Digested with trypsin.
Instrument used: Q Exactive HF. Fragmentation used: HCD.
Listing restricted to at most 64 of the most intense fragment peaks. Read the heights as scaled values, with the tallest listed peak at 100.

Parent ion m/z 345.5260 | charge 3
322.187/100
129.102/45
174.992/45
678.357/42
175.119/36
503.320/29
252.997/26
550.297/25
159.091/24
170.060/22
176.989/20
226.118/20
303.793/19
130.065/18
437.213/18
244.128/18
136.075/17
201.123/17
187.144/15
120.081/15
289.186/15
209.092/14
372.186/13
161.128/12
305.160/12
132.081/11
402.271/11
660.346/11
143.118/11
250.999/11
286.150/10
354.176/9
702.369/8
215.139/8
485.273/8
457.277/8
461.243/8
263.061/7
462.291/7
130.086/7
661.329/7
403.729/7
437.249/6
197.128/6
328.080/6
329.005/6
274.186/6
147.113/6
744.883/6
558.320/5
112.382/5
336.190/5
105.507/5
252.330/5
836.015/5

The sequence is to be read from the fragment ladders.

Charge 3+ and m/z 345.5260 put the neutral mass of the precursor at 1033.556 Da.

The y series is read from the C-terminus and starts from water plus a proton (19.018):
y1 175.119: +156.101 = R
y2 322.187: +147.068 = F
y3 437.213: +115.026 = D
y4 550.297: +113.084 = L/I
y5 678.357: +128.060 = Q
Last y -> MH+ (whole peptide): 356.21 = a gap, left open

Together the steps give <gap 356.21>QLDFR, with each open stretch written as its mass. L = Leu or Ile.

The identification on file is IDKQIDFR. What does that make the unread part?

356.21: IDK, 356.206 by calculation
Calculated mass 1033.556 Da; observed 1033.556 Da.

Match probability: 99%
Explained peaks: {"322.187": "y2", "678.357": "y5", "175.119": "y1", "550.297": "y4", "437.213": "y3", "201.123": "a2", "120.081": "F immonium", "372.186": "int(DKQ)", "305.160": "y2-NH3", "660.346": "y5-H2O", "485.273": "b4", "457.277": "a4", "461.243": "y7++", "661.329": "y5-NH3", "403.729": "y6++"}